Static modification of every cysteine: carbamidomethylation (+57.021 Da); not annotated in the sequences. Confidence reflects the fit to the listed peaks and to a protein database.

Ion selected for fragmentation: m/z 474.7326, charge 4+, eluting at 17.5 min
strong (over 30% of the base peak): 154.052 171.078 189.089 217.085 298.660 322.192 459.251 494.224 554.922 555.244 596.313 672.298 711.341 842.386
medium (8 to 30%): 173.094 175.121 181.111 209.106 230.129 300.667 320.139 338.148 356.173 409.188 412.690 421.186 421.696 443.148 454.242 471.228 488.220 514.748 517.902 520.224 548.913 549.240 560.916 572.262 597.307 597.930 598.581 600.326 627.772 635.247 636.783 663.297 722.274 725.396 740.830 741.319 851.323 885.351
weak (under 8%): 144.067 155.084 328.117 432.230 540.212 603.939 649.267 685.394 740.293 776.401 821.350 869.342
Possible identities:
1) KRPDEVPDDDEPAGPMK (uncertain, 60%)
Fragment assignments:
y6++ 300.667
y7-H2O++ 356.173
y4 432.230
y6 600.326
y7-H2O 711.341
b6 725.396

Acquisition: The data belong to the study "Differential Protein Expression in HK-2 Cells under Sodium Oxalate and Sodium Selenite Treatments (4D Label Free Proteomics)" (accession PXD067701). organism=Homo sapiens. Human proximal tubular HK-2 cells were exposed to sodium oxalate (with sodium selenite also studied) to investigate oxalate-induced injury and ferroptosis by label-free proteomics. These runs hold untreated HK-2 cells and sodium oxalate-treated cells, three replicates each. Protease: trypsin. Recorded with HCD fragmentation (instrument: Q Exactive).